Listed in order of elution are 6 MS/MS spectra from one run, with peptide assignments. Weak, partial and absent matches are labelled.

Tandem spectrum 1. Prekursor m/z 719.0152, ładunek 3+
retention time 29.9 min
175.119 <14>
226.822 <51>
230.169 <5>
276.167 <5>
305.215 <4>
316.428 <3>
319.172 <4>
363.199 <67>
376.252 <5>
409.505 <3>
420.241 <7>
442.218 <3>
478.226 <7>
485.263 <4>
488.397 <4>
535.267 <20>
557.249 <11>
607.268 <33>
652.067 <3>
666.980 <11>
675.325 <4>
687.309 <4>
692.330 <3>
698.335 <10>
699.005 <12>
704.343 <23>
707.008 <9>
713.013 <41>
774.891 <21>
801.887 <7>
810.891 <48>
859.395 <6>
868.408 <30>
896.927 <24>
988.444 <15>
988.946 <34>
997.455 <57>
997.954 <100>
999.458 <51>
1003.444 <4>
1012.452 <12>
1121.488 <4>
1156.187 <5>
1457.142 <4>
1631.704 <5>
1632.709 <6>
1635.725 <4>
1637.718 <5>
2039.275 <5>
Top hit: [TMTpro]-DDATGNK[TMTpro]TDEDSTR + a sodium ion in place of a proton (+21.982 Da) (site open)
Assignment confidence: probable
Observed mass: 2154.024 Da
Peaks accounted for:
175.119 <14> <y_1>
226.822 <51> <n/a>
230.169 <5> <n/a>
276.167 <5> <y_2>
305.215 <4> <cleaved tag>
316.428 <3> <n/a>
319.172 <4> <n/a>
363.199 <67> <y_3>
376.252 <5> <n/a>
409.505 <3> <n/a>
420.241 <7> <b_1>
442.218 <3> <n/a>
478.226 <7> <y_4>
485.263 <4> <n/a>
488.397 <4> <n/a>
535.267 <20> <b_2>
557.249 <11> <n/a>
607.268 <33> <y_5>
652.067 <3> <n/a>
666.980 <11> <n/a>
675.325 <4> <n/a>
687.309 <4> <n/a>
692.330 <3> <n/a>
698.335 <10> <n/a>
699.005 <12> <n/a>
704.343 <23> <n/a>
707.008 <9> <n/a>
713.013 <41> <precursor-H2O^3>
774.891 <21> <b_9^2>
801.887 <7> <y_12-H2O^2>
810.891 <48> <y_12^2>
859.395 <6> <y_13-H2O^2>
868.408 <30> <y_13^2>
896.927 <24> <b_11^2>
988.444 <15> <n/a>
988.946 <34> <n/a>
997.455 <57> <n/a>
997.954 <100> <n/a>
999.458 <51> <n/a>
1003.444 <4> <n/a>
1012.452 <12> <n/a>
1121.488 <4> <n/a>
1156.187 <5> <n/a>
1457.142 <4> <n/a>
1631.704 <5> <n/a>
1632.709 <6> <n/a>
1635.725 <4> <n/a>
1637.718 <5> <n/a>
2039.275 <5> <n/a>

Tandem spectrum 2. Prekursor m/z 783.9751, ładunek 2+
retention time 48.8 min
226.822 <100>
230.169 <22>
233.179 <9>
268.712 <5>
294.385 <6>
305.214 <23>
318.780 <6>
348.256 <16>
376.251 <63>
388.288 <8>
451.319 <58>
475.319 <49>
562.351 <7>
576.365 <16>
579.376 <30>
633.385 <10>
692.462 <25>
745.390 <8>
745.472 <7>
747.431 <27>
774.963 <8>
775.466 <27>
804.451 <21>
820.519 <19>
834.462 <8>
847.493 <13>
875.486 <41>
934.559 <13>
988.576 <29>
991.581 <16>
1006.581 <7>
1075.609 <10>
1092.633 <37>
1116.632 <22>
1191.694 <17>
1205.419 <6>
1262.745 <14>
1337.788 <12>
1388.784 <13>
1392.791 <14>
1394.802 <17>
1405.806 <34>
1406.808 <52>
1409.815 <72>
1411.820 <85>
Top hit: [TMTpro]-AVTGNGALQK[TMTpro]
Assignment confidence: confident
Precursor error: -1.9 ppm
Backbone bonds with an ion: 9 of 9
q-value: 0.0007
Observed mass: 1565.936 Da
Residues the ladder does not order: none
Peaks accounted for:
226.822 <100> <n/a>
230.169 <22> <n/a>
233.179 <9> <n/a>
268.712 <5> <n/a>
294.385 <6> <n/a>
305.214 <23> <cleaved tag>
318.780 <6> <n/a>
348.256 <16> <a_1>
376.251 <63> <b_1>
388.288 <8> <n/a>
451.319 <58> <y_1>
475.319 <49> <b_2>
562.351 <7> <y_2-NH3>
576.365 <16> <b_3>
579.376 <30> <y_2>
633.385 <10> <b_4>
692.462 <25> <y_3>
745.390 <8> <n/a>
745.472 <7> <n/a>
747.431 <27> <b_5>
774.963 <8> <precursor-H2O^2>
775.466 <27> <precursor-NH3^2>
804.451 <21> <b_6>
820.519 <19> <y_5>
834.462 <8> <n/a>
847.493 <13> <a_7>
875.486 <41> <b_7>
934.559 <13> <y_6>
988.576 <29> <b_8>
991.581 <16> <y_7>
1006.581 <7> <n/a>
1075.609 <10> <y_8-NH3>
1092.633 <37> <y_8>
1116.632 <22> <b_9>
1191.694 <17> <y_9>
1205.419 <6> <n/a>
1262.745 <14> <n/a>
1337.788 <12> <n/a>
1388.784 <13> <n/a>
1392.791 <14> <n/a>
1394.802 <17> <n/a>
1405.806 <34> <n/a>
1406.808 <52> <n/a>
1409.815 <72> <n/a>
1411.820 <85> <n/a>

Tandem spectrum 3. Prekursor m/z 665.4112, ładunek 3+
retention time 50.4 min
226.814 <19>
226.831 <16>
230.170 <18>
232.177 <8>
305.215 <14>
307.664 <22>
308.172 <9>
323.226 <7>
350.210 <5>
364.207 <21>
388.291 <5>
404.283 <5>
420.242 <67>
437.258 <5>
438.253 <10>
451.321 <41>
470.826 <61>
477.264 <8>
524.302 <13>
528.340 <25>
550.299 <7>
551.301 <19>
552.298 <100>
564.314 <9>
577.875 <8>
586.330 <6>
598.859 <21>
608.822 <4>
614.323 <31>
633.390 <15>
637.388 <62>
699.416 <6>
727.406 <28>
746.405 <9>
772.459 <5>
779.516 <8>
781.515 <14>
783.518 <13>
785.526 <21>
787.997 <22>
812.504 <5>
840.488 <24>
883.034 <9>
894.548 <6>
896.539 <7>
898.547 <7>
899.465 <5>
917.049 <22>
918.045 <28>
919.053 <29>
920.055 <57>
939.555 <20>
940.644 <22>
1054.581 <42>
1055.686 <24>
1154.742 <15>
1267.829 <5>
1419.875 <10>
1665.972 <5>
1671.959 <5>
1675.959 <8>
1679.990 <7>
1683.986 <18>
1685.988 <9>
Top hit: [TMTpro]-DGHLIVN[Deamidated]GK[TMTpro]K[TMTpro]
Assignment confidence: confident
Precursor error: -1.2 ppm
Backbone bonds with an ion: 8 of 9
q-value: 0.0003
Observed mass: 1993.212 Da
Residues the ladder does not order: G8-K9
Peaks accounted for:
226.814 <19> <n/a>
226.831 <16> <n/a>
230.170 <18> <n/a>
232.177 <8> <n/a>
305.215 <14> <cleaved tag>
307.664 <22> <b_3^2>
308.172 <9> <int GHL>
323.226 <7> <n/a>
350.210 <5> <n/a>
364.207 <21> <b_4^2>
388.291 <5> <n/a>
404.283 <5> <n/a>
420.242 <67> <b_1>
437.258 <5> <n/a>
438.253 <10> <n/a>
451.321 <41> <y_1>
470.826 <61> <y_3^2>
477.264 <8> <b_2>
524.302 <13> <n/a>
528.340 <25> <y_4^2>
550.299 <7> <n/a>
551.301 <19> <n/a>
552.298 <100> <n/a>
564.314 <9> <n/a>
577.875 <8> <y_5^2>
586.330 <6> <a_3>
598.859 <21> <n/a>
608.822 <4> <n/a>
614.323 <31> <b_3>
633.390 <15> <n/a>
637.388 <62> <n/a>
699.416 <6> <a_4>
727.406 <28> <b_4>
746.405 <9> <n/a>
772.459 <5> <b_9^2>
779.516 <8> <n/a>
781.515 <14> <n/a>
783.518 <13> <n/a>
785.526 <21> <n/a>
787.997 <22> <y_9^2>
812.504 <5> <n/a>
840.488 <24> <b_5>
883.034 <9> <n/a>
894.548 <6> <n/a>
896.539 <7> <n/a>
898.547 <7> <n/a>
899.465 <5> <n/a>
917.049 <22> <n/a>
918.045 <28> <n/a>
919.053 <29> <n/a>
920.055 <57> <n/a>
939.555 <20> <b_6>
940.644 <22> <y_3>
1054.581 <42> <b_7>
1055.686 <24> <n/a>
1154.742 <15> <y_5>
1267.829 <5> <y_6>
1419.875 <10> <n/a>
1665.972 <5> <n/a>
1671.959 <5> <n/a>
1675.959 <8> <n/a>
1679.990 <7> <n/a>
1683.986 <18> <n/a>
1685.988 <9> <n/a>

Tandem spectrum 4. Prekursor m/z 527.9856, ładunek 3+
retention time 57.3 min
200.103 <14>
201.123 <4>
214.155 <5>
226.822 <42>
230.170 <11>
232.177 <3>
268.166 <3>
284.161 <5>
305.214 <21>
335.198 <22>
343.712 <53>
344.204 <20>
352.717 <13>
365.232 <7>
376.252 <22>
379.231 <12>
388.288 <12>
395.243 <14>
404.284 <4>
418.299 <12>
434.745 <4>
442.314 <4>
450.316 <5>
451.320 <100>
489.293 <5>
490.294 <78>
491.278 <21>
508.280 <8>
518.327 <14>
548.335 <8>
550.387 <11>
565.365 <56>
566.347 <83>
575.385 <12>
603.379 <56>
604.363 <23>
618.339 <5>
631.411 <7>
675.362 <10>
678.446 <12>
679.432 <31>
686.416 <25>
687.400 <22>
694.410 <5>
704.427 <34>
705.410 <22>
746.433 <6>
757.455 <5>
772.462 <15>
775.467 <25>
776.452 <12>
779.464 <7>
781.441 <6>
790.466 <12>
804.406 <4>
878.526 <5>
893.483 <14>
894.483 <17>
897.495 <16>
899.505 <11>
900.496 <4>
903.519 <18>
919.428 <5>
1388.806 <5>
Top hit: [TMTpro]-ANLTAQIN[Deamidated]K[TMTpro]
Assignment confidence: confident
Precursor error: -2.1 ppm
Backbone bonds with an ion: 8 of 8
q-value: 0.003
Observed mass: 1580.935 Da
Residues the ladder does not order: none
Peaks accounted for:
200.103 <14> <int AQ>
201.123 <4> <n/a>
214.155 <5> <n/a>
226.822 <42> <n/a>
230.170 <11> <n/a>
232.177 <3> <n/a>
268.166 <3> <n/a>
284.161 <5> <n/a>
305.214 <21> <cleaved tag>
335.198 <22> <n/a>
343.712 <53> <n/a>
344.204 <20> <n/a>
352.717 <13> <n/a>
365.232 <7> <n/a>
376.252 <22> <b_1>
379.231 <12> <n/a>
388.288 <12> <n/a>
395.243 <14> <n/a>
404.284 <4> <n/a>
418.299 <12> <n/a>
434.745 <4> <n/a>
442.314 <4> <n/a>
450.316 <5> <n/a>
451.320 <100> <y_1>
489.293 <5> <n/a>
490.294 <78> <b_2>
491.278 <21> <n/a>
508.280 <8> <n/a>
518.327 <14> <n/a>
548.335 <8> <y_2-H2O>
550.387 <11> <n/a>
565.365 <56> <n/a>
566.347 <83> <y_2>
575.385 <12> <a_3>
603.379 <56> <b_3>
604.363 <23> <n/a>
618.339 <5> <n/a>
631.411 <7> <n/a>
675.362 <10> <n/a>
678.446 <12> <n/a>
679.432 <31> <y_3>
686.416 <25> <b_4-H2O>
687.400 <22> <b_4-NH3>
694.410 <5> <n/a>
704.427 <34> <b_4>
705.410 <22> <n/a>
746.433 <6> <n/a>
757.455 <5> <b_5-H2O>
772.462 <15> <n/a>
775.467 <25> <b_5>
776.452 <12> <n/a>
779.464 <7> <n/a>
781.441 <6> <n/a>
790.466 <12> <y_4-NH3>
804.406 <4> <n/a>
878.526 <5> <y_5>
893.483 <14> <n/a>
894.483 <17> <n/a>
897.495 <16> <n/a>
899.505 <11> <n/a>
900.496 <4> <n/a>
903.519 <18> <b_6>
919.428 <5> <n/a>
1388.806 <5> <n/a>

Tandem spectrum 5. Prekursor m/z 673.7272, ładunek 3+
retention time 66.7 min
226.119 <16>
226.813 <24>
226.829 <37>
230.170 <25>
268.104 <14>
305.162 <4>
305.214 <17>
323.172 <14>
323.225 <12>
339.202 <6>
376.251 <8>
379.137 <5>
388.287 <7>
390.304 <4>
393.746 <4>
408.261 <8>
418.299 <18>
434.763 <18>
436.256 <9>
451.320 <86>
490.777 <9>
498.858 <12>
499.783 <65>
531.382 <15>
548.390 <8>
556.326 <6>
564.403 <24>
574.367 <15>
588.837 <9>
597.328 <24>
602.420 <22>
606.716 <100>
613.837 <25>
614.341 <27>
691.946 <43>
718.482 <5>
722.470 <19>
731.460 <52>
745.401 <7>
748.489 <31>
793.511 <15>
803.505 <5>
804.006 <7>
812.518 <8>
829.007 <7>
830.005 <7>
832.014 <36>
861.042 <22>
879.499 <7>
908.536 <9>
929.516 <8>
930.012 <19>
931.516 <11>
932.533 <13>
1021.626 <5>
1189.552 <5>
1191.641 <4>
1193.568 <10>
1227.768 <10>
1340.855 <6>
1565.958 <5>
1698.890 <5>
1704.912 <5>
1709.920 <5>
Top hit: [TMTpro]-LLAEH[Oxidation]NLDASAIK[TMTpro]
Assignment confidence: possible
Observed mass: 2018.160 Da
Peaks accounted for:
226.119 <16> <n/a>
226.813 <24> <n/a>
226.829 <37> <n/a>
230.170 <25> <n/a>
268.104 <14> <n/a>
305.162 <4> <n/a>
305.214 <17> <cleaved tag>
323.172 <14> <n/a>
323.225 <12> <n/a>
339.202 <6> <n/a>
376.251 <8> <n/a>
379.137 <5> <n/a>
388.287 <7> <n/a>
390.304 <4> <a_1>
393.746 <4> <n/a>
408.261 <8> <n/a>
418.299 <18> <b_1>
434.763 <18> <n/a>
436.256 <9> <n/a>
451.320 <86> <y_1>
490.777 <9> <b_6-H2O^2>
498.858 <12> <n/a>
499.783 <65> <b_6^2>
531.382 <15> <b_2>
548.390 <8> <n/a>
556.326 <6> <b_7^2>
564.403 <24> <y_2>
574.367 <15> <n/a>
588.837 <9> <n/a>
597.328 <24> <n/a>
602.420 <22> <b_3>
606.716 <100> <n/a>
613.837 <25> <b_8^2>
614.341 <27> <b_8^2 13C>
691.946 <43> <n/a>
718.482 <5> <n/a>
722.470 <19> <y_4>
731.460 <52> <b_4>
745.401 <7> <n/a>
748.489 <31> <n/a>
793.511 <15> <y_5>
803.505 <5> <n/a>
804.006 <7> <n/a>
812.518 <8> <n/a>
829.007 <7> <n/a>
830.005 <7> <n/a>
832.014 <36> <n/a>
861.042 <22> <n/a>
879.499 <7> <n/a>
908.536 <9> <y_6>
929.516 <8> <n/a>
930.012 <19> <n/a>
931.516 <11> <n/a>
932.533 <13> <n/a>
1021.626 <5> <y_7>
1189.552 <5> <n/a>
1191.641 <4> <n/a>
1193.568 <10> <n/a>
1227.768 <10> <n/a>
1340.855 <6> <n/a>
1565.958 <5> <n/a>
1698.890 <5> <n/a>
1704.912 <5> <n/a>
1709.920 <5> <n/a>

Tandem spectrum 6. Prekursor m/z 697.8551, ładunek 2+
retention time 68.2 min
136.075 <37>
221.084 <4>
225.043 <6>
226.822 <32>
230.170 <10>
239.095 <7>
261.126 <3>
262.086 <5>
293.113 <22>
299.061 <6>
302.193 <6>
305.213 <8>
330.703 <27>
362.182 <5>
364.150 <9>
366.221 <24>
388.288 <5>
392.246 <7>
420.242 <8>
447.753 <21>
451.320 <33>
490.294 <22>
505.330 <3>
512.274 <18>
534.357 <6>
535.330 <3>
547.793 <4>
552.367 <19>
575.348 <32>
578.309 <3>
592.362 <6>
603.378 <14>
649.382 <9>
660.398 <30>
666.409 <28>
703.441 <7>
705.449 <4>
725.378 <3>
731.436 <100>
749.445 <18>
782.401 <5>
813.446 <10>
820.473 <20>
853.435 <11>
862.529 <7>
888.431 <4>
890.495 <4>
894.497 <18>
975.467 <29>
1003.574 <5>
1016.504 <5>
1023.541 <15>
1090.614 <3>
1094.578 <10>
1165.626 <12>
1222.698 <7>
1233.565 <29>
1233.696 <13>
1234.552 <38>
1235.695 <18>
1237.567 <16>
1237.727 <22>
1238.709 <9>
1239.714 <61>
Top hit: [TMTpro]-DSAFGAYFGR
Assignment confidence: probable
Precursor error: +0.4 ppm
Backbone bonds with an ion: 7 of 9
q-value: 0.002
Observed mass: 1393.696 Da
Residues the ladder does not order: F8-R10
Peaks accounted for:
136.075 <37> <Y immonium>
221.084 <4> <n/a>
225.043 <6> <n/a>
226.822 <32> <n/a>
230.170 <10> <n/a>
239.095 <7> <n/a>
261.126 <3> <n/a>
262.086 <5> <n/a>
293.113 <22> <n/a>
299.061 <6> <n/a>
302.193 <6> <n/a>
305.213 <8> <cleaved tag>
330.703 <27> <n/a>
362.182 <5> <y_3-NH3>
364.150 <9> <n/a>
366.221 <24> <n/a>
388.288 <5> <n/a>
392.246 <7> <a_1>
420.242 <8> <b_1>
447.753 <21> <n/a>
451.320 <33> <n/a>
490.294 <22> <n/a>
505.330 <3> <n/a>
512.274 <18> <n/a>
534.357 <6> <n/a>
535.330 <3> <n/a>
547.793 <4> <n/a>
552.367 <19> <n/a>
575.348 <32> <n/a>
578.309 <3> <b_3>
592.362 <6> <n/a>
603.378 <14> <n/a>
649.382 <9> <n/a>
660.398 <30> <n/a>
666.409 <28> <n/a>
703.441 <7> <n/a>
705.449 <4> <n/a>
725.378 <3> <b_4>
731.436 <100> <n/a>
749.445 <18> <n/a>
782.401 <5> <b_5>
813.446 <10> <n/a>
820.473 <20> <n/a>
853.435 <11> <b_6>
862.529 <7> <n/a>
888.431 <4> <y_8>
890.495 <4> <n/a>
894.497 <18> <n/a>
975.467 <29> <y_9>
1003.574 <5> <n/a>
1016.504 <5> <b_7>
1023.541 <15> <n/a>
1090.614 <3> <n/a>
1094.578 <10> <n/a>
1165.626 <12> <n/a>
1222.698 <7> <n/a>
1233.565 <29> <n/a>
1233.696 <13> <n/a>
1234.552 <38> <n/a>
1235.695 <18> <n/a>
1237.567 <16> <n/a>
1237.727 <22> <n/a>
1238.709 <9> <n/a>
1239.714 <61> <n/a>

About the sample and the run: Digestion: trypsin. Instrument | Orbitrap Fusion Lumos.